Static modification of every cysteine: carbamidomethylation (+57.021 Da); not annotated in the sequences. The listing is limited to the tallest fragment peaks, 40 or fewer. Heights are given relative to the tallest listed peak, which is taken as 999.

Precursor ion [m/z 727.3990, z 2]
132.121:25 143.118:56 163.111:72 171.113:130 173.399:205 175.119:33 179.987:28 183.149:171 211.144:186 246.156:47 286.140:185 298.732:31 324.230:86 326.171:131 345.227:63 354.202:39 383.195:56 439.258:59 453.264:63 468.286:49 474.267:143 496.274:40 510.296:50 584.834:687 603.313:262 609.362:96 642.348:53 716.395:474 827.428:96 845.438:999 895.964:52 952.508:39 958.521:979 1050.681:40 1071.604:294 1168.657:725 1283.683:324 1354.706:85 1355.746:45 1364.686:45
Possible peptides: {"VADPLLELEEVAR": "99%"}
Modified residues: none; Formula: C64H108N16O22; Calculated monoisotopic mass: 1452.7824 Da; Precursor error: +0.7 ppm; Explained intensity: 89%; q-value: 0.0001; Measured neutral mass: 1452.783 Da
Interpreted peaks:
- 845.438: y7
- 958.521: y8
- 1168.657: y10
- 584.834: y10++
- 716.395: y6
- 1283.683: y11
- 1071.604: y9
- 603.313: y5
- 211.144: int(PL)
- 286.140: b3
- 183.149: int(PL-CO)
- 474.267: y4
- 326.171: int(DPL)
- 171.113: b2
- 827.428: y7-H2O
- 609.362: b6
- 324.230: int(PLL)
- 345.227: y3
- 439.258: int(DPLL)
- 143.118: a2
- 383.195: b4
- 642.348: y11++
- 468.286: a5
- 246.156: y2
- 496.274: b5
- 175.119: y1

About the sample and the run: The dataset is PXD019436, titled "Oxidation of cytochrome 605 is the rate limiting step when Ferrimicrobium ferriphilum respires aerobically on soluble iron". The sample is from Ferrimicrobium acidiphilum DSM 19497. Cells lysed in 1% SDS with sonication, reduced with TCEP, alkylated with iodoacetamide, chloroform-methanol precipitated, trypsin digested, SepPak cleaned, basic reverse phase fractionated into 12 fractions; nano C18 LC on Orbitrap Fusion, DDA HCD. Experimental condition: run type: fraction series; strain: DSM 19497; material: cells; fraction: basic reverse phase fraction 06. The protease here was trypsin. Run on Orbitrap Fusion, fragmented with HCD.